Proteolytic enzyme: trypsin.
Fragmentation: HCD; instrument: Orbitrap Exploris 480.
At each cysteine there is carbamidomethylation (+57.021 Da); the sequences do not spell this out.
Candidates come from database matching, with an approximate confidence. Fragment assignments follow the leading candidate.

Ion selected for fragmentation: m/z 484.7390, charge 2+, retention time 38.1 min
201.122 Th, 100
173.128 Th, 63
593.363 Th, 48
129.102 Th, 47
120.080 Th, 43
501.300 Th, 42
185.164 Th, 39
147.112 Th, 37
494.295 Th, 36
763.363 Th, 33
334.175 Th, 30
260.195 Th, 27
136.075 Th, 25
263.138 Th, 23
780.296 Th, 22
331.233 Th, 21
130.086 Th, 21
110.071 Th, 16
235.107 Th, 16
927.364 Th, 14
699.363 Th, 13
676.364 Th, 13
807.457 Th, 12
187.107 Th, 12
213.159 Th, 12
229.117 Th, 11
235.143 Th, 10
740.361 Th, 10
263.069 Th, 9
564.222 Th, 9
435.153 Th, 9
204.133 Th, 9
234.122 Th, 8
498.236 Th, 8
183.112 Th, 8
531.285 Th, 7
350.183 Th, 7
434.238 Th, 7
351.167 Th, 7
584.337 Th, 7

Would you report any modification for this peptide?
Yes, it has oxidation on M6.

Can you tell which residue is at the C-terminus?
K (lysine).

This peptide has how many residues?
Residue count: 8.

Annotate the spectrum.
147.112 y1 +K, 204.133 y2 +G, 351.167 y3 +M[Oxidation], 498.236 y4 +F, 740.361 y6 +EL, 229.117 b2 +DI, 129.102 y1-H2O, 130.086 y1-NH3, 187.107 y2-NH3, 434.238 y4-CH4SO, 676.364 y6-CH4SO, 201.122 a2, 120.080 imm F

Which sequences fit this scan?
{"DIELFM[Oxidation]GK": "99%"}
Probably mixed in: KTVTAM[Oxidation]DVVYALK (3+), giving 260.195 y2, 331.233 y3, 494.295 y4, 501.300 b5, 593.363 y5, 763.363 b7, 807.457 y7